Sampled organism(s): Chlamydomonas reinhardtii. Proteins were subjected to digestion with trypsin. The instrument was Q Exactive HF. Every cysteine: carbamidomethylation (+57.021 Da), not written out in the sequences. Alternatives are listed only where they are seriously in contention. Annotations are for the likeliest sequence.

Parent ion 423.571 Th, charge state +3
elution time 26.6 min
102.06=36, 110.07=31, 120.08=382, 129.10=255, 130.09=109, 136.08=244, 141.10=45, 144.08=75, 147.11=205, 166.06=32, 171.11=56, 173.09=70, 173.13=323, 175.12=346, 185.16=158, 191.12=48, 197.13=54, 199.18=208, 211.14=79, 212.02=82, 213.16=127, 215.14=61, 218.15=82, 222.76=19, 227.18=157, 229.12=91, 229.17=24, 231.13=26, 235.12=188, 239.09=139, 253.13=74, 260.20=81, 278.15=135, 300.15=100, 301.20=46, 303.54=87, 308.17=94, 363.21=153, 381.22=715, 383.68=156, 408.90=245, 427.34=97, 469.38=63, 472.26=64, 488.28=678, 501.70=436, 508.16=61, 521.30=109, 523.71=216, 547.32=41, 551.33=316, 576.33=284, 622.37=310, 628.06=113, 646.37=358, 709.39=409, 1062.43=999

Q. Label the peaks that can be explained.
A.
147.11	y1+ +K
381.22	y3+ +PH
191.12	y3++
551.33	y5+ +GL
622.37	y6+ +A
709.39	y7+ +S
213.16	b2+ +LV
129.10	y1-H2O+
130.09	y1-NH3+
185.16	a2+
300.15	int VEA
102.06	immonium E
110.07	immonium H
120.08	immonium F

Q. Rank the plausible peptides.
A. LVEAFSAGLPHK
Certainty: very strong, 99%

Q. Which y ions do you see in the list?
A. y1, y3, y5, y6 and y7.

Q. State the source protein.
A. NIPSNAP domain-containing protein (CHLRE_01g015750v5, A0A2K3E5U6), residues 193 to 204.